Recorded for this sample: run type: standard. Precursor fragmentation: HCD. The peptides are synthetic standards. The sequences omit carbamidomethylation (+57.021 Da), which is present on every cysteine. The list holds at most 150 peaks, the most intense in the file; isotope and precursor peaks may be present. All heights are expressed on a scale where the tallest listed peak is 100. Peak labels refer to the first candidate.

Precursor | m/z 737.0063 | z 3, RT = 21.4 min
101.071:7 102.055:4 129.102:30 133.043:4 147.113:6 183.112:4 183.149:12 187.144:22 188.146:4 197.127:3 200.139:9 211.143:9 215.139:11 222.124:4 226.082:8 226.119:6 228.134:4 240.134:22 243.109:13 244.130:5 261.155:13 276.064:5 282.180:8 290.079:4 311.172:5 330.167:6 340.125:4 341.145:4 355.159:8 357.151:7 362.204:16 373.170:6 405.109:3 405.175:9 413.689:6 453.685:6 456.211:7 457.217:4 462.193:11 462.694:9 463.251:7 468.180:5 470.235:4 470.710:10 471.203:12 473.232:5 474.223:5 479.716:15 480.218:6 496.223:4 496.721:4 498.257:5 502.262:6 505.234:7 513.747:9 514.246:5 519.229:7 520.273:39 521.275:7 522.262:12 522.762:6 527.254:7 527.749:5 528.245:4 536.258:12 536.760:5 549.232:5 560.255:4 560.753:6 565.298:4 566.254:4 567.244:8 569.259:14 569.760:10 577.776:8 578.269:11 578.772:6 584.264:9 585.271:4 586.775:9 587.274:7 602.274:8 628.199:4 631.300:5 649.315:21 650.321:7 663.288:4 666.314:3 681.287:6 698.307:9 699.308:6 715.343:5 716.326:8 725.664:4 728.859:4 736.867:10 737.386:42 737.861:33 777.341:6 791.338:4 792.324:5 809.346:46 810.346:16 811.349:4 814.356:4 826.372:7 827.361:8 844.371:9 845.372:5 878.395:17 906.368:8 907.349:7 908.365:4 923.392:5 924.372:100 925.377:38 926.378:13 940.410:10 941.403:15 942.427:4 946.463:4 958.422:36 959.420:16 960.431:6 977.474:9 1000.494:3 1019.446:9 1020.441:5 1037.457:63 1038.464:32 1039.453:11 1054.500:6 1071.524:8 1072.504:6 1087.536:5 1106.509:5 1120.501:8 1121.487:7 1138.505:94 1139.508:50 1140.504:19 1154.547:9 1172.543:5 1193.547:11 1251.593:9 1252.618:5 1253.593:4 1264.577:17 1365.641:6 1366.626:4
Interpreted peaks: imm Q = 101.071, a1 = 102.055, y1-H2O = 129.102, imm C(cam) = 133.043, y1 = 147.113, int(IT-CO) = 187.144, int(IT-CO) 13C = 188.146, int(IT-H2O) = 197.127, int(NI-CO) = 200.139, int(IT) = 215.139, int(NI) = 228.134, b2-H2O = 240.134, int(QN) = 243.109, y2-NH3 = 244.130, y2 = 261.155, int(DC) = 276.064, int(CE) = 290.079, int(TLD) = 330.167, b3-H2O = 355.159, int(NQN) = 357.151, y3 = 362.204, b3 = 373.170, int(DCE) = 405.109, y7 2+ = 405.175, b7-H2O 2+ = 413.689, y8-H2O 2+ = 453.685, b4-H2O = 456.211, b4-H2O 13C = 457.217, y4 = 463.251, int(NQNI) = 470.235, b8-H2O 2+ = 470.710, b8-NH3 2+ = 471.203, int(KDTQ) = 473.232, b4 = 474.223, b8 2+ = 479.716, b8 2+ 13C = 480.218, y5-H2O = 502.262, y9 2+ = 519.229, y5 = 520.273, y5 13C = 521.275, b9-H2O 2+ = 527.254, b9-NH3 2+ = 527.749, b9 2+ = 536.258, b9 2+ 13C = 536.760, y10-H2O 2+ = 560.753, b10-H2O 2+ = 577.776, b10-NH3 2+ = 578.269, b10-NH3 2+ 13C = 578.772, b5-H2O = 584.264, b5-H2O 13C = 585.271, b10 2+ = 586.775, b10 2+ 13C = 587.274, b5 = 602.274, y6-H2O = 631.300, y6 = 649.315, y6 13C = 650.321, b6-H2O = 698.307, b6-H2O 13C = 699.308, b6 = 716.326, y7-H2O = 791.338, y7-NH3 = 792.324, y7 = 809.346, y7 13C = 810.346, y7 13C2 = 811.349, b7-H2O = 826.372, b7-NH3 = 827.361, b7 = 844.371, b7 13C = 845.372, y8-H2O = 906.368, y8-NH3 = 907.349, y8 = 924.372, y8 13C = 925.377, y8 13C2 = 926.378, b8-H2O = 940.410, b8-NH3 = 941.403, b8 = 958.422, b8 13C = 959.420, b8 13C2 = 960.431, y9-H2O = 1019.446, y9-H2O 13C = 1020.441, y9 = 1037.457, y9 13C = 1038.464, y10-H2O = 1120.501, y10-NH3 = 1121.487, y10 = 1138.505, y10 13C = 1139.508, y10 13C2 = 1140.504, b10-H2O = 1154.547, b10 = 1172.543, y11 = 1251.593, y12 = 1365.641
Peptide: EKDTQNQNITLDCEGTTNK, very strong
Chemical formula: C87H145N27O38S; Error: +0.3 ppm; Intensity explained: 73%; Cleavages seen: 16 of 18; Neutral mass: 2207.997 Da